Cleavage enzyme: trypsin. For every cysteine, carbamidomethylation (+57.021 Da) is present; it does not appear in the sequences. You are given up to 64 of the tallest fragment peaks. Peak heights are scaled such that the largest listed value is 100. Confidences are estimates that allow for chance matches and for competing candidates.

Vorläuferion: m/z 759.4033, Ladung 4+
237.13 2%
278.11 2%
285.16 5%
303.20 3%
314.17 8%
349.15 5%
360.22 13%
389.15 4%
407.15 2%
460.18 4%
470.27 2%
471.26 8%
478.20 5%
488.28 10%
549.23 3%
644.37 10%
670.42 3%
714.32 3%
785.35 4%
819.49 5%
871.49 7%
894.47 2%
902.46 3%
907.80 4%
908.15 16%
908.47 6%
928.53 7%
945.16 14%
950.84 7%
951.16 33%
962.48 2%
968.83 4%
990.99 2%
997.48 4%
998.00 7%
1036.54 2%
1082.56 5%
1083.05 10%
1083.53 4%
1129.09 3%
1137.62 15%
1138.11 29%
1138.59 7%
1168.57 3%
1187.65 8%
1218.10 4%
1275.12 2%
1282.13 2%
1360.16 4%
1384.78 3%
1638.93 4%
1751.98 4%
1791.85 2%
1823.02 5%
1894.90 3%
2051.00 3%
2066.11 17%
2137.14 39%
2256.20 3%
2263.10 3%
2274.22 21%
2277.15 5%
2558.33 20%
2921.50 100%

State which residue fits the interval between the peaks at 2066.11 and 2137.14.
The separation is 71.03, consistent with alanine (A) at residue mass 71.04.

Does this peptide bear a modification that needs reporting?
Nope.

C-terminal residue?
K = lysine.

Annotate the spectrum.
y3 +VGK = 303.20; y4 +G = 360.22; y5 +Q = 488.28; y7 +GV = 644.37; y9 +LN = 871.49; y10 +G = 928.53; y14 = 1384.78; y16²⁺ +PR = 819.49; y17 +N = 1751.98; y18 +A = 1823.02; y20 +NE = 2066.11; y21 +A = 2137.14; y22 +H = 2274.22; y22²⁺ = 1137.62; y25 +NAV = 2558.33; y26³⁺ +Y = 907.80; y27³⁺ +E = 950.84; y28 +A = 2921.50; b3 +IAE = 314.17; b10 = 1083.53; b17 = 1894.90; b18²⁺ +V = 997.48; b20²⁺ +IG = 1082.56; b21 +L = 2277.15; y5-NH3 = 471.26; y22-H2O = 2256.20; y22-NH3²⁺ = 1129.09; int(VH) = 237.13; int(YN) = 278.11; int(NAV) = 285.16; int(YNA) = 349.15; int(AEYN) = 478.20

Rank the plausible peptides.
IAEYNAVHANEANPRPFVIGLNGVQGVGK (confidence 0.99)